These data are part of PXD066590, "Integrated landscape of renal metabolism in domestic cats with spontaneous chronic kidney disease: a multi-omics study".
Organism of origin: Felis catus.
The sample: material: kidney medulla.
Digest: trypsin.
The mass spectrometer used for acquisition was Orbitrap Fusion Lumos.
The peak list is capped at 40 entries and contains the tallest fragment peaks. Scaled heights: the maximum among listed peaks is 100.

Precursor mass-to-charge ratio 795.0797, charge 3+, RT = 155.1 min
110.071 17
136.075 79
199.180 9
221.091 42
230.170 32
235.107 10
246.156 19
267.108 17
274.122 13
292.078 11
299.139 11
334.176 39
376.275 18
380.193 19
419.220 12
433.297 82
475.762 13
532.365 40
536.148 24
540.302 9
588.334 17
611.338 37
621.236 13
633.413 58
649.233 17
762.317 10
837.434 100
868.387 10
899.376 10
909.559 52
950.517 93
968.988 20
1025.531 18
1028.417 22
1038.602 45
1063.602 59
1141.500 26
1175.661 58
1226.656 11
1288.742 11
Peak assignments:
* 376.275 = y1 +K[TMT6plex]
* 433.297 = y2 +G
* 532.365 = y3 +V
* 633.413 = y4 +T
* 909.559 = y6 +IY
* 1038.602 = y7 +E
* 1175.661 = y8 +H
* 588.334 = y8^2
* 1288.742 = y9 +I
* 968.988 = y14^2
* 1025.531 = y15^2 +I
* 221.091 = b2 +YG
* 334.176 = b3 +I
* 267.108 = int. HE
* 274.122 = int. IC[Carbamidomethyl]
* 292.078 = int. C[Carbamidomethyl]M
* 380.193 = int. IHE
* 536.148 = int. C[Carbamidomethyl]MED
* 110.071 = Imm-H
* 136.075 = Imm-Y
* 230.170 = whole tag
First choice: YGIIC[Carbamidomethyl]MEDLIHEIYTVGK[TMT6plex] 99%
Modified residues: carbamidomethylation on C5 and a TMT 6/10/11-plex tag on K18; Calculated monoisotopic mass: 2382.2166 Da; Mass error: +0.3 ppm; Bonds covered: 11 of 17; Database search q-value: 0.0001; Neutral mass: 2382.217 Da